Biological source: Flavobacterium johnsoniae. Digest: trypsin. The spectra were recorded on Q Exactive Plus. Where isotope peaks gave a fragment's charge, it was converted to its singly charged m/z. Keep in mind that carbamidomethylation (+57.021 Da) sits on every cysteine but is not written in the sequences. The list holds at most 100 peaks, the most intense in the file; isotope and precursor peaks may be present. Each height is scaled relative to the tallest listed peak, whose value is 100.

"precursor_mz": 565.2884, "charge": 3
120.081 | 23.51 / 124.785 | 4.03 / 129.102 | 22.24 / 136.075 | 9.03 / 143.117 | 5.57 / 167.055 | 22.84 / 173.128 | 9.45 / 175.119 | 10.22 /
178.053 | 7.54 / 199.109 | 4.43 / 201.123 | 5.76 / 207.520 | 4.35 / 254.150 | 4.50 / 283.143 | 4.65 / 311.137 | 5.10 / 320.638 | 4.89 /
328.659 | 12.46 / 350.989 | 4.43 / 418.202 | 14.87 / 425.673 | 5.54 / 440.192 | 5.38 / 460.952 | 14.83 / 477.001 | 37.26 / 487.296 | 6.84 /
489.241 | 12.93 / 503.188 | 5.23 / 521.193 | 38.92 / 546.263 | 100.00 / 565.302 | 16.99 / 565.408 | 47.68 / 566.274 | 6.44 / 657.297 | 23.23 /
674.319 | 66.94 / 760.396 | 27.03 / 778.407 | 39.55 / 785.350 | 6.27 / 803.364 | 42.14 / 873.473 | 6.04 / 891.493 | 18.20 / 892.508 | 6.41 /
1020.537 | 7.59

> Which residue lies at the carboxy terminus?
Arginine, symbol R.

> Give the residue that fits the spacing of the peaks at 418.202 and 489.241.
gap=71.039; residue=alanine (A); residue mass=71.037

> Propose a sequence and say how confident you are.
KSTIGFGSLEQGANER
Confidence in the match: 99%

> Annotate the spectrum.
| m/z | ion |
|---|---|
| 120.081 | imm(F) |
| 173.128 | int(SL-CO) |
| 175.119 | y1 |
| 199.109 | b2-NH3 |
| 201.123 | int(SL) |
| 328.659 | y6-H2O^2 |
| 418.202 | y3 |
| 489.241 | y4 |
| 546.263 | y5 |
| 657.297 | y6-NH3 |
| 674.319 | y6 |
| 760.396 | b8-H2O |
| 778.407 | b8 |
| 785.350 | y7-H2O |
| 803.364 | y7 |
| 891.493 | b9 |
| 1020.537 | b10 |